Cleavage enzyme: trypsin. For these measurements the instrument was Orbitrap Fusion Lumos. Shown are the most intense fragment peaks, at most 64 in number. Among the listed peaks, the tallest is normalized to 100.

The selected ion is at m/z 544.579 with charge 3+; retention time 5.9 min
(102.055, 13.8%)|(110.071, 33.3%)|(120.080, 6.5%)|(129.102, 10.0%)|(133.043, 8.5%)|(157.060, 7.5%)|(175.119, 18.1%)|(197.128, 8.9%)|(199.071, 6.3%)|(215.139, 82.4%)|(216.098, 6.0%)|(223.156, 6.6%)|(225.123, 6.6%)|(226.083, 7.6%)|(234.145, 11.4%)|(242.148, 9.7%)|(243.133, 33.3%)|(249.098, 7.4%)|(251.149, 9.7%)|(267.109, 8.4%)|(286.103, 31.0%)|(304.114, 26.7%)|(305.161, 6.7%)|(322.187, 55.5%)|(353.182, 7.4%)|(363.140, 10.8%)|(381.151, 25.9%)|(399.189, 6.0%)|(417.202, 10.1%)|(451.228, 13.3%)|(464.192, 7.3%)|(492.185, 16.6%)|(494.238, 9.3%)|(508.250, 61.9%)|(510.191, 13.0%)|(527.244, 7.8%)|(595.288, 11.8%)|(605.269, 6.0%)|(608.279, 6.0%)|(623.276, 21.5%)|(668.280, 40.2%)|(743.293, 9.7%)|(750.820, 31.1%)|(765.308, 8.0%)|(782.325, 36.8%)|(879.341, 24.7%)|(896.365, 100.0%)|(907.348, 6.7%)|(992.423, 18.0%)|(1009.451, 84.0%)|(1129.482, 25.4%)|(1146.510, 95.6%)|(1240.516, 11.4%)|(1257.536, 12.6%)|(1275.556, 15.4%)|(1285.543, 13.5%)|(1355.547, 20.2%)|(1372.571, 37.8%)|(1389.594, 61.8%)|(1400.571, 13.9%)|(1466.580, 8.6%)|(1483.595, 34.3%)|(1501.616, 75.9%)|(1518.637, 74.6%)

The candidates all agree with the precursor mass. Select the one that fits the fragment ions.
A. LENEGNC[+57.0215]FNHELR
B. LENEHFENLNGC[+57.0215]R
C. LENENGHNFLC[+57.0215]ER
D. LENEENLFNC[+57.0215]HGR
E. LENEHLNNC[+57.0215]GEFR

It is E, LENEHLNNC[+57.0215]GEFR. Compare the matched b and y ions: 6 for A, 8 for B, 7 for C, 7 for D and 14 for E.

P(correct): 0.99
Matched peaks: 175.12 y1, 322.19 y2, 451.23 y3, 508.25 y4, 668.28 y5, 782.33 y6, 896.37 y7, 1009.45 y8, 1146.51 y9, 1275.56 y10, 1389.59 y11, 1518.64 y12, 243.13 b2, 623.28 b5, 305.16 y2-NH3, 879.34 y7-NH3, 992.42 y8-NH3, 1129.48 y9-NH3, 1257.54 y10-H2O, 1372.57 y11-NH3, 1501.62 y12-NH3, 750.82 y12-H2O²⁺, 225.12 b2-H2O, 605.27 b5-H2O, 215.14 a2, 223.16 internal-HL-CO, 249.10 internal-EH-H2O, 251.15 internal-HL, 267.11 internal-EH, 363.14 internal-NEH-H2O, 381.15 internal-NEH, 494.24 internal-NEHL, 510.19 internal-ENEH, 102.06 immonium E, 110.07 immonium H, 120.08 immonium F, 133.04 immonium C(cam)